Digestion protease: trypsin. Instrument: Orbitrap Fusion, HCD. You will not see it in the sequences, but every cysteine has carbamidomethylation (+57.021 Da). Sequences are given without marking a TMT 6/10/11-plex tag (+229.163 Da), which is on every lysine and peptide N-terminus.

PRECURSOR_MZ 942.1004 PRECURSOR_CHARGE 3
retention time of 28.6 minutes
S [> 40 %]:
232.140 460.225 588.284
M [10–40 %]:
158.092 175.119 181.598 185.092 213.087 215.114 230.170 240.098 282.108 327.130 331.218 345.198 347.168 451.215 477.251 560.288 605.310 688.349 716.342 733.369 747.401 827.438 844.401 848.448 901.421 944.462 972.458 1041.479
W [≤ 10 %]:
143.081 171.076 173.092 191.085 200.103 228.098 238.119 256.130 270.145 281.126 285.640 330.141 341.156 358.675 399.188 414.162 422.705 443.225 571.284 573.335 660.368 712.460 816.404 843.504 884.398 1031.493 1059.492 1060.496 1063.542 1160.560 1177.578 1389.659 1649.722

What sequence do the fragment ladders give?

The precursor ion (m/z 942.1004, charge 3+) has a neutral mass of 2823.279 Da.

Start at 19.018 (water plus a proton) and follow the y series from the C-terminus:
y1 175.119: +156.101 = R
y2 232.140: +57.021 = G
y3 347.168: +115.028 = D
y5 573.335: +226.167 = a mass that would fit L/I + L/I
y6 660.368: +87.033 = S
y7 747.401: +87.033 = S
y8 848.448: +101.047 = T
y10 1063.542: +215.094 = maybe N + T, or Q + S; order not shown
y11 1177.578: +114.036 = N
y13 1389.659: +212.081 = maybe D + P; order not shown
Mass difference, last y ion to MH+: 1434.63 = a gap that this step does not resolve

b series read N-terminus first; origin at a proton (1.007):
b1 345.198: +344.191 = D with the terminal +229.16
b2 460.225: +115.027 = D
b3 588.284: +128.059 = Q
b4 716.342: +128.058 = Q
b5 844.401: +128.059 = Q
b6 901.421: +57.020 = G
b7 972.458: +71.037 = A
b8 1059.492: +87.034 = S

Between the cleavages of b 1059.492 and y 1389.659, by the precursor mass: 376.14 = a gap that this step does not resolve

Reading, N- to C-terminus: DDQQQGAS[376.14][212.081]N[215.094]TSS[226.167]DGR (unresolved stretches are given as masses).

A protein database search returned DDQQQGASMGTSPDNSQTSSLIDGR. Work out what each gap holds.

MGTS weighs 376.142, for the gap of 376.14.
PD weighs 212.080, for the gap of 212.081.
SQ weighs 215.091, for the gap of 215.094.
LI weighs 226.168, for the gap of 226.167.
Peptide mass: 2823.278 Da (calculated).

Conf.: high, 99%
Explained peaks:
- y2, 232.14
- b2, 460.23
- b3, 588.28
- b4, 716.34
- whole tag, 230.17
- b5, 844.40
- b6, 901.42
- y1, 175.12
- y8, 848.45
- y7, 747.40
- b8-H2O, 1041.48
- a4, 688.35
- y3, 347.17
- b1, 345.20
- y1-NH3, 158.09
- b7, 972.46
- internal PDN, 327.13
- internal PD, 213.09
- y2-NH3, 215.11
- internal SP, 185.09
- a7, 944.46
- a3, 560.29
- y13, 1389.66
- a5, 816.40
- y11-NH3, 1160.56
- b8 M+1, 1060.50
- y6, 660.37
- internal SPDN, 414.16
- y11, 1177.58
- b8, 1059.49
- y3-NH3, 330.14
- y5, 573.34
- a8, 1031.49
- y10, 1063.54
- b6-NH3, 884.40
- y4-NH3, 443.23